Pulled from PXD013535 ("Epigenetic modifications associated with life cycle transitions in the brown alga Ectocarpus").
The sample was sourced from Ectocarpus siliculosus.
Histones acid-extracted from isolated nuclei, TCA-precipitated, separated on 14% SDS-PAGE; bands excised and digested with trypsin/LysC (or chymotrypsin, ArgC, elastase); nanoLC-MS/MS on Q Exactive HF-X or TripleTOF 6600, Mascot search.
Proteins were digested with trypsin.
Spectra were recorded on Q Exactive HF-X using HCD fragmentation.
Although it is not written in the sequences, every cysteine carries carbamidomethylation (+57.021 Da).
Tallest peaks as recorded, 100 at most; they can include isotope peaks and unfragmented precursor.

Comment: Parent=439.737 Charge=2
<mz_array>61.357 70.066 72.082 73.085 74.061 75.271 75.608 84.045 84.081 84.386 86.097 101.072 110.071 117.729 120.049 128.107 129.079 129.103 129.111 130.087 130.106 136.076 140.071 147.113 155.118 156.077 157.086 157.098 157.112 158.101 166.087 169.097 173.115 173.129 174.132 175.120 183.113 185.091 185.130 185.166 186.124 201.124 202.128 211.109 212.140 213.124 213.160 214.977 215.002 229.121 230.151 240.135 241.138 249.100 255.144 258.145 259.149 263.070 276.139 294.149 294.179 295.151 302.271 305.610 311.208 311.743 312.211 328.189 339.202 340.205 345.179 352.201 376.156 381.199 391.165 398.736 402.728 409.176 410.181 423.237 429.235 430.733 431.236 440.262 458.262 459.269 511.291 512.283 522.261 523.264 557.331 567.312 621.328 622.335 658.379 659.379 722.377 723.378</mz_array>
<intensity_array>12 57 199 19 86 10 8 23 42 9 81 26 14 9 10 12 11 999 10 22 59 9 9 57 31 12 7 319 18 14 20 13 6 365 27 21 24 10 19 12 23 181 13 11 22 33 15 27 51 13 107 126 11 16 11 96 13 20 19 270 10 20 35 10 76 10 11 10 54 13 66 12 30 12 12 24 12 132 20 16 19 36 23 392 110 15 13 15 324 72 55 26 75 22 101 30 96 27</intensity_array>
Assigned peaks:
147.113  y1 +K
294.149  y2 +M[Oxidation]
409.176  y3 +D
522.261  y4 +I
621.328  y5 +V
722.377  y6 +T
157.098  b2 +GV
258.145  b3 +T
130.087  y1-NH3
276.139  y2-H2O
345.179  y3-CH4SO
391.165  y3-H2O
458.262  y4-CH4SO
557.331  y5-CH4SO
658.379  y6-CH4SO
240.135  b3-H2O
339.202  b4-H2O
567.312  b6-H2O
129.103  a2
230.151  a3
430.733  p-H2O++
173.129  int. VT-CO
183.113  int. VT-H2O
185.166  int. VI-CO
201.124  int. VT
213.160  int. VI
229.121  int. ID
263.070  int. DM[Oxidation]
328.189  int. VID
376.156  int. IDM[Oxidation]
429.235  int. TVID
72.082  imm V
74.061  imm T
84.081  imm K-NH3
86.097  imm L/I
73.085  imm V M+1
130.106  a2 M+1
158.101  b2 M+1
174.132  int. VT-CO M+1
202.128  int. VT M+1
241.138  b3-H2O M+1
259.149  b3 M+1
295.151  y2 M+1
340.205  b4-H2O M+1
410.181  y3 M+1
431.236  p-H2O++ M+1
459.269  y4-CH4SO M+1
523.264  y4 M+1
622.335  y5 M+1
659.379  y6-CH4SO M+1
723.378  y6 M+1
Peptide call: GVTVIDM[Oxidation]K - 99%
Modifications: oxidation on M7 | Matched intensity: 79% | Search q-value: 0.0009 | Source protein: ATP synthase subunit beta, chloroplastic (atpB, D1J7B4) | Protein positions: 77-84 | Organism: Ectocarpus siliculosus | Order not fixed by the main ion series: G1-V2